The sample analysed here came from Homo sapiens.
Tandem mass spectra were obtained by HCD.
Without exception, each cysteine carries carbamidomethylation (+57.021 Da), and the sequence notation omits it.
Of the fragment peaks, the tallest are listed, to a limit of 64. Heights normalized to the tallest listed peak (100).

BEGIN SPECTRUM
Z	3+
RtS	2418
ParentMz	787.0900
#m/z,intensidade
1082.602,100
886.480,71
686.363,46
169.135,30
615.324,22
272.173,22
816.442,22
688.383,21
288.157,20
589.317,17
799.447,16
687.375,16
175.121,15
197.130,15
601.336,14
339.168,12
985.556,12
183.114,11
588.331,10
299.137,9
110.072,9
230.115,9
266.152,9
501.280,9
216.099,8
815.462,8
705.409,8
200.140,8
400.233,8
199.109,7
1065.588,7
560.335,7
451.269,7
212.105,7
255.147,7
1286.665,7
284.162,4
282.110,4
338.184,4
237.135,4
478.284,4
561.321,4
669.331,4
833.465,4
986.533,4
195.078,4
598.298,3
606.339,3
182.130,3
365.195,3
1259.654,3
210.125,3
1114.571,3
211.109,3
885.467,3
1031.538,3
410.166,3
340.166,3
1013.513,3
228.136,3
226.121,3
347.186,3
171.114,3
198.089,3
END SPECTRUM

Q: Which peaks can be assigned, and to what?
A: [(175.121, "y1 +R"), (272.173, "y2 +P"), (400.233, "y3 +Q"), (501.280, "y4 +T"), (615.324, "y5 +N"), (686.363, "y6 +A"), (799.447, "y7 +L"), (886.480, "y8 +S"), (985.556, "y9 +V"), (1082.602, "y10 +P"), (228.136, "b2 +QV"), (606.339, "b5 +QLH"), (705.409, "b6 +V"), (833.465, "b7 +Q"), (255.147, "y2-NH3"), (598.298, "y5-NH3"), (669.331, "y6-NH3"), (210.125, "b2-H2O"), (211.109, "b2-NH3"), (338.184, "b3-H2O"), (339.168, "b3-NH3"), (451.269, "b4-H2O"), (588.331, "b5-H2O"), (589.317, "b5-NH3"), (688.383, "b6-NH3"), (815.462, "b7-H2O"), (816.442, "b7-NH3"), (1031.538, "b9-NH3"), (1259.654, "b11-H2O"), (200.140, "a2"), (169.135, "internal-PV-CO"), (197.130, "internal-PV"), (198.089, "internal-QS-H2O"), (212.105, "internal-QT-H2O"), (216.099, "internal-QS"), (226.121, "internal-QP"), (230.115, "internal-QT"), (237.135, "internal-HV"), (266.152, "internal-PVS-H2O"), (284.162, "internal-PVS"), (365.195, "internal-HVQ"), (478.284, "internal-VQLH"), (110.072, "immonium H")]

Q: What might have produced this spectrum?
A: QVQLHVQSQTQPVSLANTQPR, secure

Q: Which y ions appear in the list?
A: y1, y2, y3, y4, y5, y6, y7, y8, y9 and y10.

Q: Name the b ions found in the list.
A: b2, b5, b6 and b7.

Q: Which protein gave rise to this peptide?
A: Zyxin (ZYX, Q15942), residues 233 to 253.